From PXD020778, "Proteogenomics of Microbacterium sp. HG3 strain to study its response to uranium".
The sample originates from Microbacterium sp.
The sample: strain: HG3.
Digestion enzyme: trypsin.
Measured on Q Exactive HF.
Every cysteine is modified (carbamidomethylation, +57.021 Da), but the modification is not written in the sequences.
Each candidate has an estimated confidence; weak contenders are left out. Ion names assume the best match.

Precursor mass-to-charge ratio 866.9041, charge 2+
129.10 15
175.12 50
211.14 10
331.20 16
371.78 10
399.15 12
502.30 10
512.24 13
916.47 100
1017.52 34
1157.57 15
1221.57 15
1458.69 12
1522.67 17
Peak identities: 175.12 y1 +R | 502.30 y4 +IVD | 916.47 y8 | 1017.52 y9 +T | 1221.57 y11 +GM[Oxidation] | 1522.67 y14 +DGE | 211.14 b2 +LP | 512.24 b5 +DGE | 399.15 internal PDGE
Rank 1: LPDGEGM[Oxidation]TPTSEIVDR, 0.90
Modified residues: oxidation on M7 | Calculated mass: 1731.7985 Da | Matched intensity: 80% | Bond coverage: 6 of 15 | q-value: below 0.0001 | Observed mass: 1731.794 Da | Residues the ladder does not order: L1-P2, D3-E5, G6-M7, P9-E12, I13-D15